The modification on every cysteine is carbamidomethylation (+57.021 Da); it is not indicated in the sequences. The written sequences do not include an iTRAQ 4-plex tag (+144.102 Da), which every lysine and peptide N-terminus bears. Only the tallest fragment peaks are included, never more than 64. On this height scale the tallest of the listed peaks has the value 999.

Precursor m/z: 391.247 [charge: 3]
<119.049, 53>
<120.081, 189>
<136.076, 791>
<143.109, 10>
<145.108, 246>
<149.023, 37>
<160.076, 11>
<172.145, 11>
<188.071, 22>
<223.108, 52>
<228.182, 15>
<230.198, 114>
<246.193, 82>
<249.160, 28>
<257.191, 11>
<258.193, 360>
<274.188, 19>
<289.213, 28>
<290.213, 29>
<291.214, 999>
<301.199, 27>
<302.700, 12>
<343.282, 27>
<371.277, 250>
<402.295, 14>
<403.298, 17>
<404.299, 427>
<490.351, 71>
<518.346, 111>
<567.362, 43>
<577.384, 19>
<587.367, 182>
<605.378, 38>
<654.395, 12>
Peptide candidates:
* IIFSYIK, 99%
Chemical formula: C53[13C]6H94N10[15N]2O12; Matched intensity: 89%; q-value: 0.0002; Protein's organism: Mus musculus; Precursor neutral mass: 1170.719 Da
Annotation: 291.214 -> y1, 136.076 -> immonium Y, 404.299 -> y2, 258.193 -> b1, 371.277 -> b2, 145.108 -> intact tag, 120.081 -> immonium F, 587.367 -> b4-H2O, 230.198 -> a1, 518.346 -> b3, 490.351 -> a3, 567.362 -> y3, 605.378 -> b4, 343.282 -> a2, 577.384 -> a4, 274.188 -> y1-NH3, 654.395 -> y4

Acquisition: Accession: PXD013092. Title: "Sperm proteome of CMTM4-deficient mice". organism=Mus musculus. Conditions of this sample: material: sperm; itraq mix: Cmtm4 knockout and wild type. Digestion: trypsin. Instrument used: Q Exactive.